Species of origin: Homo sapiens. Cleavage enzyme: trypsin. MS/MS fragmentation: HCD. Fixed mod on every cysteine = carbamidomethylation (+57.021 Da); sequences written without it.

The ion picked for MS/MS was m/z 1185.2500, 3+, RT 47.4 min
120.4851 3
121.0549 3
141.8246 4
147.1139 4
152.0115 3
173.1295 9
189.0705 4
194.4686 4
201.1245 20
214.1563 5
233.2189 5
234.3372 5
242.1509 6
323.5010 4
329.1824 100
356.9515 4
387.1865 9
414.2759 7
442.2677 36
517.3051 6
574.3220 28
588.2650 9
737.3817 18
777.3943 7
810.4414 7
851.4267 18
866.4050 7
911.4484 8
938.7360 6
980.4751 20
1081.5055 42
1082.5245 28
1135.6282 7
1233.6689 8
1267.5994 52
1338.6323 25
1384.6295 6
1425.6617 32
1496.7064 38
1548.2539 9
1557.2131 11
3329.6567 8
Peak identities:
y1: 147.1139
y4: 517.3051
y5: 574.3220
y6: 737.3817
y7: 851.4267
y8: 980.4751
y9: 1081.5055
y10: 1267.5994
y11: 1338.6323
y12: 1425.6617
y13: 1496.7064
b2: 201.1245
b3: 329.1824
b4: 442.2677
y3-NH3: 387.1865
a2: 173.1295
a4: 414.2759
internal QI-CO: 214.1563
internal QI: 242.1509
Possible peptides:
#1 TVQIPITSENSTVGLSNTDVASAWTENYGLQEK picked at isotope +1 (uncertain, 45%)
#2 TVQIPITSEN[+0.9840]STVGLSNTDVASAWTENYGLQEK (outside chance, 20%)
#3 TVQIPITSENSTVGLSN[+0.9840]TDVASAWTENYGLQEK (outside chance, 20%)
Taxon: Homo sapiens